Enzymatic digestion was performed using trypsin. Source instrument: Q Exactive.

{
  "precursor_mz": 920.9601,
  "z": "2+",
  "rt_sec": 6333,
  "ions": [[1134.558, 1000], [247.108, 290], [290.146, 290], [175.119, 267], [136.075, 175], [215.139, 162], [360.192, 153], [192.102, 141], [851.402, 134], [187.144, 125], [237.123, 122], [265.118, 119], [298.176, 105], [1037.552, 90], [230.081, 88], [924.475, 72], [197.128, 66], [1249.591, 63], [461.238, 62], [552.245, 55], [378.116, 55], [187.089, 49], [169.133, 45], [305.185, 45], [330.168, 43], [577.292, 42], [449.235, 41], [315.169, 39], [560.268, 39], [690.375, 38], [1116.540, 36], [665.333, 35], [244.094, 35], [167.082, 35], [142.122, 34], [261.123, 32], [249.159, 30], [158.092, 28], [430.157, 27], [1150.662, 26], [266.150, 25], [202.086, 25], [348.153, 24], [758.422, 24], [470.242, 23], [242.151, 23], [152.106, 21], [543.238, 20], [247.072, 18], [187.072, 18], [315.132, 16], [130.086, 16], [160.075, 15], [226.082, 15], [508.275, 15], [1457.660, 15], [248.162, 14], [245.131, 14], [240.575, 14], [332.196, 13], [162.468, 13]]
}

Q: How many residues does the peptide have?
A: It contains 15 residues.

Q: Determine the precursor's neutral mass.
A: 1839.906 Da, where the mass equals 2 times (m/z − 1.00728).

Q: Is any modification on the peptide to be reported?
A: No, none.

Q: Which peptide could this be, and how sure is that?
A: {"YTLTLDPSVWIFDDR": "99%"}

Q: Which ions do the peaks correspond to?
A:
y1 175.119
y2 290.146
y4 552.245
y5 665.333
y6 851.402
y9 1134.558
y10 1249.591
b2 265.118
y1-NH3 158.092
y9-H2O 1116.540
b2-H2O 247.108
b3-H2O 360.192
b4-H2O 461.238
a2 237.123
int. TL-CO 187.144
int. TL-H2O 197.128
int. TL 215.139
int. TLD 330.168
int. PSVW 470.242
immonium Y 136.075

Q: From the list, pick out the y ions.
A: y1, y2, y4, y5, y6, y9 and y10.